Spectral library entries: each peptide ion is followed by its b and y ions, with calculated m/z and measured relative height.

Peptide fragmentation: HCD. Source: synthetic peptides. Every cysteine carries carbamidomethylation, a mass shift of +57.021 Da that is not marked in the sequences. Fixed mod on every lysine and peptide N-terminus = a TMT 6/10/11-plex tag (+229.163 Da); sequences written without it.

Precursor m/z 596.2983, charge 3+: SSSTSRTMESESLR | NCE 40
<peaks>
175.119 / 100.0 y1
288.203 / 11.0 y2
375.235 / 30.0 y3
404.234 / 19.0 b2
418.227 / 9.0 b6(2+)
468.751 / 11.0 b7(2+)
491.266 / 24.0 b3
591.310 / 29.0 y5
592.314 / 20.0 b4
692.330 / 12.0 y12(2+)
706.830 / 32.0 b11(2+)
720.352 / 17.0 y6
750.346 / 11.0 b12(2+)
851.393 / 18.0 y7
952.440 / 19.0 y8
</peaks>

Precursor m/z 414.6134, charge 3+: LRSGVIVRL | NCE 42
<peaks>
132.102 / 6.0 y1
194.139 / 2.0 y3(2+)
250.181 / 25.0 b2(2+)
250.681 / 5.0 y4(2+)
288.203 / 11.0 y2
293.697 / 3.0 b3(2+)
322.208 / 20.0 b4(2+)
343.254 / 29.0 b1
371.742 / 50.0 b5(2+)
372.242 / 14.0 y7(2+)
387.271 / 100.0 y3
428.284 / 37.0 b6(2+)
450.293 / 10.0 y8(2+)
477.819 / 15.0 b7(2+)
499.355 / 1.0 b2
500.355 / 43.0 y4
599.424 / 6.0 y5
643.409 / 4.0 b4
656.445 / 9.0 y6
742.477 / 17.0 b5
743.477 / 16.0 y7
855.561 / 7.0 b6
</peaks>

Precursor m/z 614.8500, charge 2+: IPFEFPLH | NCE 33
<peaks>
156.077 / 100.0 y1
269.161 / 5.0 y2
343.254 / 36.0 b1
366.214 / 28.0 y3
513.282 / 5.0 y4
587.375 / 4.0 b3
716.418 / 24.0 b4
863.486 / 23.0 b5
886.446 / 4.0 y7
960.539 / 3.0 b6
1073.623 / 11.0 b7
</peaks>

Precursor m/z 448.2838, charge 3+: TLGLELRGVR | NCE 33
<peaks>
175.119 / 17.0 y1
300.701 / 100.0 y5(2+)
331.209 / 13.0 y3
421.764 / 1.0 y7(2+)
444.302 / 5.0 b2
450.275 / 4.0 y8(2+)
501.323 / 29.0 b3
506.817 / 10.0 y9(2+)
535.332 / 4.0 b8(2+)
584.866 / 9.0 b9(2+)
614.407 / 17.0 b4
743.450 / 25.0 b5
</peaks>

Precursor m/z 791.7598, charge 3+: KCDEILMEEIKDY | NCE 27
<peaks>
431.746 / 60.8 b3(2+)
496.268 / 48.1 b4(2+)
552.810 / 67.1 b5(2+)
609.352 / 100.0 b6(2+)
654.366 / 43.0 y3
674.872 / 59.5 b7(2+)
739.393 / 58.2 b8(2+)
767.450 / 34.2 y4
803.915 / 64.5 b9(2+)
860.457 / 30.4 b10(2+)
896.493 / 25.3 y5
1025.535 / 41.8 y6
1156.576 / 30.4 y7
1269.660 / 16.5 y8
1511.786 / 15.2 y10
</peaks>

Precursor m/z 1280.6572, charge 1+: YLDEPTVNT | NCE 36
<peaks>
234.108 / 1.0 y2
393.234 / 35.0 b1
506.318 / 17.0 b2
531.277 / 1.0 y5
621.345 / 100.0 b3
750.387 / 30.0 b4
847.440 / 7.0 b5
948.488 / 10.0 b6
1047.556 / 2.0 b7
1161.599 / 1.0 b8
</peaks>

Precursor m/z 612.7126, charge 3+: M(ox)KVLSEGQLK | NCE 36
<peaks>
367.735 / 9.0 b2(2+)
376.276 / 96.0 y1
377.206 / 4.0 b1
417.270 / 24.0 b3(2+)
473.812 / 34.0 b4(2+)
489.360 / 69.0 y2
517.328 / 17.0 b5(2+)
581.849 / 27.0 b6(2+)
610.360 / 13.0 b7(2+)
617.418 / 22.0 y3
674.440 / 93.0 y4
730.466 / 62.0 y9(2+)
803.482 / 47.0 y5
890.514 / 100.0 y6
1003.599 / 48.0 y7
1102.667 / 22.0 y8
1460.855 / 23.0 b9
</peaks>

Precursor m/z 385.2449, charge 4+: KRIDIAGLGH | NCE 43
<peaks>
156.077 / 100.0 y1
213.098 / 36.0 y2
248.515 / 9.0 b2(3+)
294.218 / 6.0 b1(2+)
324.552 / 71.0 b4(3+)
326.182 / 3.0 y3
362.246 / 2.0 b5(3+)
372.268 / 10.0 b2(2+)
383.204 / 5.0 y4
385.925 / 2.0 b6(3+)
404.932 / 3.0 b7(3+)
428.810 / 5.0 b3(2+)
454.241 / 4.0 y5
486.324 / 79.0 b4(2+)
542.866 / 12.0 b5(2+)
578.384 / 13.0 b6(2+)
587.428 / 3.0 b1
606.895 / 8.0 b7(2+)
971.640 / 2.0 b4
</peaks>

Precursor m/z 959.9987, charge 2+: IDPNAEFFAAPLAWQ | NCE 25
<peaks>
147.076 / 12.0 y1
333.156 / 39.0 y2
343.254 / 2.0 b1
404.193 / 8.0 y3
458.281 / 12.0 b2
614.330 / 77.0 y5
669.377 / 1.0 b4
685.367 / 15.0 y6
740.414 / 3.0 b5
756.404 / 2.0 y7
869.457 / 10.0 b6
903.472 / 1.0 y8
1016.525 / 13.0 b7
1163.593 / 12.0 b8
1234.631 / 30.0 b9
1305.668 / 100.0 b10
1515.804 / 9.0 b12
1586.842 / 18.0 b13
</peaks>

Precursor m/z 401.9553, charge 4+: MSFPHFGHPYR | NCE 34
<peaks>
175.119 / 37.0 y1
218.121 / 60.0 y3(2+)
286.651 / 7.0 y4(2+)
305.152 / 2.0 y7(3+)
315.161 / 5.0 y5(2+)
337.503 / 4.0 y8(3+)
338.182 / 73.0 y2
361.211 / 32.0 b1
388.696 / 10.0 y6(2+)
415.215 / 27.0 b5(2+)
435.235 / 84.0 y3
448.243 / 100.0 b2
457.225 / 23.0 y7(2+)
488.749 / 5.0 b6(2+)
505.751 / 5.0 y8(2+)
517.260 / 13.0 b7(2+)
572.294 / 12.0 y4
595.311 / 84.0 b3
629.315 / 30.0 y5
692.364 / 6.0 b4
776.384 / 38.0 y6
829.423 / 6.0 b5
913.443 / 3.0 y7
976.491 / 1.0 b6
1033.513 / 3.0 b7
</peaks>